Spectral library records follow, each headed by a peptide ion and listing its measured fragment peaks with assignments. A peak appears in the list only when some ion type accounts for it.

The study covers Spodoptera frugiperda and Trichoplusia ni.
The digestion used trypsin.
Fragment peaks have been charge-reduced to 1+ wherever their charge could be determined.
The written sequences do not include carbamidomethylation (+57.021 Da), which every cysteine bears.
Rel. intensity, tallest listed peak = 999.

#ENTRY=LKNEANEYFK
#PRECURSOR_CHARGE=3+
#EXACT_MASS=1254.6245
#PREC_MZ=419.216
idx	m/z (Th)	Abundance	Ion
1	120.081	440	immonium F
2	129.102	939	y1-H2O
3	130.087	289	y1-NH3
4	136.076	450	immonium Y
5	147.113	608	y1
6	216.098	147	int NE-CO
7	226.082	106	int NE-H2O
8	242.187	141	b2
9	243.143	62	b4 2+
10	244.093	383	int NE
11	265.119	129	int EY-CO
12	276.171	100	y2-H2O
13	283.144	232	int YF-CO
14	293.115	115	int EY
15	294.181	999	y2
16	297.120	62	int NEA-H2O
17	311.141	47	int YF
18	315.130	204	int NEA
19	339.207	39	b3-NH3
20	356.230	98	b3
21	407.155	199	int NEY
22	443.225	134	int KNEA
23	457.244	536	y3
24	468.245	38	b4-NH3
25	485.274	160	b4
26	528.315	165	a5
27	556.311	114	b5
28	563.264	49	y9-NH3 2+
29	568.278	265	y4-H2O
30	571.779	40	y9 2+
31	586.285	298	y4
32	670.347	31	b6
33	683.303	249	y5-NH3
34	700.332	548	y5
35	754.349	44	y6-NH3
36	771.370	109	y6
37	883.390	33	y7-NH3
38	997.426	52	y8-NH3
39	1014.456	113	y8
END
ID confidence: 99%

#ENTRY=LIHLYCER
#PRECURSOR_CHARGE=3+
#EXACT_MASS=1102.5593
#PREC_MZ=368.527
idx	m/z (Th)	Abundance	Ion
1	110.072	939	immonium H
2	112.087	39	immonium R-NH3
3	133.043	90	immonium C(cam)
4	136.076	421	immonium Y
5	157.109	30	y1-H2O
6	158.093	91	y1-NH3
7	175.119	735	y1
8	199.181	223	a2
9	223.155	401	int IH-CO
10	227.176	30	b2
11	251.151	814	int IH
12	287.134	42	y2-NH3
13	290.081	42	int CE
14	304.161	151	y2
15	346.224	91	b3-H2O
16	364.234	403	b3
17	414.212	19	int HLY
18	437.186	19	int LYC
19	447.165	123	y3-NH3
20	464.192	337	y3
21	477.319	32	b4
22	610.231	38	y4-NH3
23	627.255	628	y4
24	722.326	14	y5-H2O
25	723.315	30	y5-NH3
26	740.339	999	y5
27	859.386	38	y6-H2O
28	877.398	676	y6
29	990.484	28	y7
END
ID confidence: 99%

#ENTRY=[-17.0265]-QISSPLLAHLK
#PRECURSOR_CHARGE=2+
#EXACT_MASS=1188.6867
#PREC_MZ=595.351
idx	m/z (Th)	Abundance	Ion
1	147.076	73	int SS-CO
2	147.113	46	y1
3	157.061	43	int SS-H2O
4	175.071	12	int SS
5	183.150	57	int PL-CO
6	197.129	120	a2
7	211.144	36	int PL
8	225.123	54	b2
9	251.150	33	int HL
10	260.197	48	y2
11	294.144	24	b3-H2O
12	312.158	58	b3
13	322.188	39	int LAH
14	381.177	93	b4-H2O
15	399.185	18	b4
16	435.272	14	int LLAH
17	468.294	123	y4
18	478.230	32	b5-H2O
19	483.293	13	y9 2+
20	532.326	61	int PLLAH
21	581.379	200	y5
22	645.409	60	int PLLAHL
23	694.461	124	y6
24	791.514	999	y7
25	878.547	126	y8
26	965.574	54	y9
END
ID confidence: 99%

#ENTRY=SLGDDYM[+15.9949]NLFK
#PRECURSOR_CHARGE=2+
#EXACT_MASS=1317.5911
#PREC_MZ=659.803
idx	m/z (Th)	Abundance	Ion
1	120.081	38	immonium F
2	129.102	19	y1-H2O
3	136.075	32	immonium Y
4	147.113	34	y1
5	171.113	18	int LG
6	173.056	18	int GD
7	173.129	999	a2
8	183.112	16	b2-H2O
9	201.124	329	b2
10	294.182	92	y2
11	407.270	28	y3
12	521.310	27	y4
13	668.354	40	y5
14	767.413	21	y6-CH4SO
15	831.408	53	y6
16	882.436	23	y7-CH4SO
17	946.433	119	y7
18	1054.484	475	y9-CH4SO
19	1061.475	41	y8
20	1118.484	614	y9
END
ID confidence: 99%